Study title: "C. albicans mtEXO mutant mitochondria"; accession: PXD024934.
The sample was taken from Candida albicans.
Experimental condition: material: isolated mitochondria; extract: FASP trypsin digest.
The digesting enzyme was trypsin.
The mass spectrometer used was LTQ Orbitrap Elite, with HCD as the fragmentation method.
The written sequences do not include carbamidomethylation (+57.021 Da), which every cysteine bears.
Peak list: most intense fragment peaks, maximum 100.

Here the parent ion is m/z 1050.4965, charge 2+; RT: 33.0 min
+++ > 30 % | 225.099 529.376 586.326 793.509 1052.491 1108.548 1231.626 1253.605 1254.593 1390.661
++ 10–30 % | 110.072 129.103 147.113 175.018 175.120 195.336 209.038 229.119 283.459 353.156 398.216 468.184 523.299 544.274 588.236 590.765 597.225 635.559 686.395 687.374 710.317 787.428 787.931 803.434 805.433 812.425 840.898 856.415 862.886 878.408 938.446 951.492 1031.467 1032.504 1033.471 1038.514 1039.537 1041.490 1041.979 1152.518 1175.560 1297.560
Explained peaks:
147.113  y1
951.492  y8
1038.514  y9
1175.560  y10
1390.661  y12
938.446  y16^2
225.099  b2
353.156  b3
468.184  b4
597.225  b5
710.317  b6
129.103  y1-18
1041.490  p-18^2
1041.979  p-17^2
110.072  imm H
Suggested sequence: SHQDEISQHSFRPDSTTK
ID confidence: 99%
Competing matches: none
Elemental formula: C87H134N28O33
Precursor mass error: +5.5 ppm
Protein: Uncharacterized protein (CAALFM_C110250CA, Q5AP68)
Position in protein: 59-76
Organism: Candida albicans
Order not fixed by the main ion series: S1-H2, S7-Q8, F11-T17